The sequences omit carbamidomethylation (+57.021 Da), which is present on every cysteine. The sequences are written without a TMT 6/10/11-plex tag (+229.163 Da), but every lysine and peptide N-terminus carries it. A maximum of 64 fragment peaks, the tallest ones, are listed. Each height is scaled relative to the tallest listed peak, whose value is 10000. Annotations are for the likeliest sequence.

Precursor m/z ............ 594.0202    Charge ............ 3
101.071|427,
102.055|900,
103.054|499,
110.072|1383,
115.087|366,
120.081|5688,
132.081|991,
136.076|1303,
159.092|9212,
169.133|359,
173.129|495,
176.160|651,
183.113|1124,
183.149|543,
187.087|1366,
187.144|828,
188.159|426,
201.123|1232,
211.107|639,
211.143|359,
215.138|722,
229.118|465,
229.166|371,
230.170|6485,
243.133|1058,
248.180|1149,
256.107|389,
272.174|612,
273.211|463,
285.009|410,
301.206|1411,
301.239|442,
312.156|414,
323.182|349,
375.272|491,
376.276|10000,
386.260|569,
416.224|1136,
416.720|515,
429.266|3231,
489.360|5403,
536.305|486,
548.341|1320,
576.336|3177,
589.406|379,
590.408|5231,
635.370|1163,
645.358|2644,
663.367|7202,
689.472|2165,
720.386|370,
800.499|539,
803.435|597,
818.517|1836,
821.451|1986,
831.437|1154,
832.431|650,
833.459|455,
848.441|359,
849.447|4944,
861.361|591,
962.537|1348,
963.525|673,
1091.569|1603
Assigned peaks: {"y1+": 376.276, "y2+": 489.360, "y3+": 590.408, "y4+": 689.472, "y5+": 818.517, "b1+": 301.206, "b2+": 429.266, "b3+": 576.336, "b4+": 663.367, "b5+": 849.447, "b6+": 962.537, "b7+": 1091.569, "y5-H2O+": 800.499, "b4-H2O+": 645.358, "b5-H2O+": 831.437, "a1+": 273.211, "a3+": 548.341, "a4+": 635.370, "a5+": 821.451, "int(VT-CO)": 173.129, "int(VT-H2O)": 183.113, "int(TL-CO)": 187.144, "int(VT)": 201.123, "int(EV-H2O)": 211.107, "int(TL)": 215.138, "int(EV)": 229.118, "int(IE)": 243.133, "Imm-Q": 101.071, "Imm-E": 102.055, "Imm-F": 120.081, "Imm-W": 159.092, "whole tag": 230.170}
Proposed sequence: AQFSWIEVTLK, almost certain
Chemical formula: C79[13C]8H136N16[15N]2O21; Precursor mass error: +2.9 ppm; Share of listed intensity explained: 81%; Cleavages seen: 10 of 10; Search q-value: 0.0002; Species: Canis lupus; Observed mass: 1779.039 Da

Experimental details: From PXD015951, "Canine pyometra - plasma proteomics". The sample material stems from Canis lupus familiaris. The digestion used trypsin. Acquired on Q Exactive Plus.